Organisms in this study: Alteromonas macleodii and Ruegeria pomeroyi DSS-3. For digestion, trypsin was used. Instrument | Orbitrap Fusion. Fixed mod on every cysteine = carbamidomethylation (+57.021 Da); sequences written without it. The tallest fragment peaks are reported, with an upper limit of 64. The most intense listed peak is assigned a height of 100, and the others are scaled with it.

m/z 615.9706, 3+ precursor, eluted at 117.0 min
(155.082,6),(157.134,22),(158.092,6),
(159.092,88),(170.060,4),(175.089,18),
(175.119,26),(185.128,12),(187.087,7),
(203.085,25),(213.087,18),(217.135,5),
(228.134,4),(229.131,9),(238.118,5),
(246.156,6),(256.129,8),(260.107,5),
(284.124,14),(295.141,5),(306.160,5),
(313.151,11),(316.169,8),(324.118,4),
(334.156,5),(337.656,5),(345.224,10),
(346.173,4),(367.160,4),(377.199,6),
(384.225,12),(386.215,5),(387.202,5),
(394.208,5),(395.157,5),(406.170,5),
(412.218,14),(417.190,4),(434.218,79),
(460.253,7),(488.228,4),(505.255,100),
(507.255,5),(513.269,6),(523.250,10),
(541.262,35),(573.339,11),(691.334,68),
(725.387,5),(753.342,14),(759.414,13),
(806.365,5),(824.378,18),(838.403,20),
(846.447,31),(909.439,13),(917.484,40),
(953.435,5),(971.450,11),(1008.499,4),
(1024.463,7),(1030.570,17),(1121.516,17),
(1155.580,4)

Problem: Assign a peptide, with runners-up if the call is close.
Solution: ALPGTGVEPDAFWAGMAR
Reliability: very likely
Not ruled out: ALPGTGVEPADFWAGMAR, long shot

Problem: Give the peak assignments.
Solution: 155.08 is PG internal, 157.13 is a2, 158.09 is y1-NH3, 159.09 is imm W, 175.12 is y1, 185.13 is b2, 213.09 is PD internal, 229.13 is y2-NH3, 238.12 is PGT-H2O internal, 246.16 is y2, 256.13 is PGT internal, 260.11 is AGM internal, 284.12 is PDA internal, 306.16 is FW-CO internal, 313.15 is PGTG internal, 334.16 is FW internal, 337.66 is y6-NH3 2+, 346.17 is y6 2+, 377.20 is y3, 412.22 is PGTGV internal, 417.19 is y4-NH3, 434.22 is y4, 488.23 is y5-NH3, 505.26 is y5, 541.26 is PGTGVE internal, 691.33 is y6, 725.39 is b8, 838.40 is y7, 909.44 is y8, 1008.50 is b11, 1024.46 is y9, 1121.52 is y10
Likely co-fragmented peptide: AMIASWLDAVR (2+, m/z 616.83): 203.09 is b2, 316.17 is b3, 345.22 is y3, 460.25 is y4, 573.34 is y5, 759.41 is y6, 846.45 is y7, 917.48 is y8, 1030.57 is y9